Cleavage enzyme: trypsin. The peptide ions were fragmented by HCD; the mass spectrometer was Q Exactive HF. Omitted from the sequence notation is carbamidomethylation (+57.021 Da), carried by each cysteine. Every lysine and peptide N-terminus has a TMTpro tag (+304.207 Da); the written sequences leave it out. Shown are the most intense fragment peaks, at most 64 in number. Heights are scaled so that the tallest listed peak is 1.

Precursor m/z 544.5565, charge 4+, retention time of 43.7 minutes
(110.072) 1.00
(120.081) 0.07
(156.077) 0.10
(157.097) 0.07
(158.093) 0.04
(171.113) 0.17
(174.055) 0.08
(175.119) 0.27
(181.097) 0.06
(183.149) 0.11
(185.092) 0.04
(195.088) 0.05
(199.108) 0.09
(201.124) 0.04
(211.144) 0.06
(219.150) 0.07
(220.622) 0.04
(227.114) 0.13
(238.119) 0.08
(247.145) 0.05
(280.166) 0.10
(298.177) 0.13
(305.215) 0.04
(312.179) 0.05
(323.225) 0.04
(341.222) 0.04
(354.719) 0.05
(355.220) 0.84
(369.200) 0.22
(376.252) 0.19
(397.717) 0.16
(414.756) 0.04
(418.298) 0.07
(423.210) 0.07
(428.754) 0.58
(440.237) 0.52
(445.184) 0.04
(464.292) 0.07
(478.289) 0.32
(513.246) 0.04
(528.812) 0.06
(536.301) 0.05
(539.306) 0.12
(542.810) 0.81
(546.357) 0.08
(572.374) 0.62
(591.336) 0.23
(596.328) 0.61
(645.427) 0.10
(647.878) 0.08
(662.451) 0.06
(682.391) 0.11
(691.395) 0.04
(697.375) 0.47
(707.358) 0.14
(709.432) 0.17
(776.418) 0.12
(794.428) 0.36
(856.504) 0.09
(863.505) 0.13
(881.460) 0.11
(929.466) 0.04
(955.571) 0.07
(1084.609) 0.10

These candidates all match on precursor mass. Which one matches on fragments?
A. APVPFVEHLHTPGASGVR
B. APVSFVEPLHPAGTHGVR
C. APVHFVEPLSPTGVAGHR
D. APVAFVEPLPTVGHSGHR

APVHFVEPLSPTGVAGHR, choice C.

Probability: 99%
Assignments: y1 at 175.119, y2 at 312.179, y3 at 369.200, y4 at 440.237, y4^2 at 220.622, y5 at 539.306, y6 at 596.328, y7 at 697.375, y8 at 794.428, y8^2 at 397.717, y9 at 881.460, b1 at 376.252, b3 at 572.374, b4 at 709.432, b4^2 at 355.220, b5 at 856.504, b5^2 at 428.754, b6 at 955.571, b6^2 at 478.289, b7 at 1084.609, b7^2 at 542.810, b8^2 at 591.336, b9^2 at 647.878, b10^2 at 691.395, y1-NH3 at 158.093, y4-NH3 at 423.210, y8-H2O at 776.418, b10-H2O^2 at 682.391, GV internal at 157.097, VA internal at 171.113, PT-H2O internal at 181.097, PL-CO internal at 183.149, SP internal at 185.092, GH internal at 195.088, PT internal at 199.108, LS internal at 201.124, PL internal at 211.144, FV-CO internal at 219.150, FV internal at 247.145, PLS-H2O internal at 280.166, PLS internal at 298.177, HFVE internal at 513.246, imm H at 110.072, imm F at 120.081, tag ion at 305.215